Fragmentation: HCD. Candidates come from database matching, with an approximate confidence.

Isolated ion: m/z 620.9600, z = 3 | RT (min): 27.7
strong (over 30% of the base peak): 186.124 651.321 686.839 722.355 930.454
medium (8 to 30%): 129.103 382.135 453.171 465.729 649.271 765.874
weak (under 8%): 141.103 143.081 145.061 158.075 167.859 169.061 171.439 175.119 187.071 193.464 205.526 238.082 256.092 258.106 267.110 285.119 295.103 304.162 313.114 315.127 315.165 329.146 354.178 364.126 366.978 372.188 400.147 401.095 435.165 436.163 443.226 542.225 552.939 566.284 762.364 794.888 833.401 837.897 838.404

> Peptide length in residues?
Number of residues: 19.

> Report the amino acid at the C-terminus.
Arginine (R).

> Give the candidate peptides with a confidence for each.
EGSGSAAGEGKPALSEEER
How sure: 0.99

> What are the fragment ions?
143.08 is int(AA); 145.06 is int(GS); 169.06 is b2-H2O+; 175.12 is y1+; 186.12 is int(GK); 187.07 is b2+; 256.09 is b3-H2O+; 304.16 is y2+; 313.11 is b4-H2O+; 315.17 is int(EGK); 329.15 is int(AAGE); 372.19 is int(GEGK); 400.15 is b5-H2O+; 465.73 is y8++; 542.23 is b7-H2O+; 651.32 is y12++; 686.84 is y13++; 722.36 is y14++; 762.36 is y6+; 765.87 is y15++; 833.40 is y7+; 837.90 is y17++; 838.40 is y17++ M+1; 930.45 is y8+

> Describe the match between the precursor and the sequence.
Compared with the calculated m/z (620.9572), the error amounts to +4.5 ppm.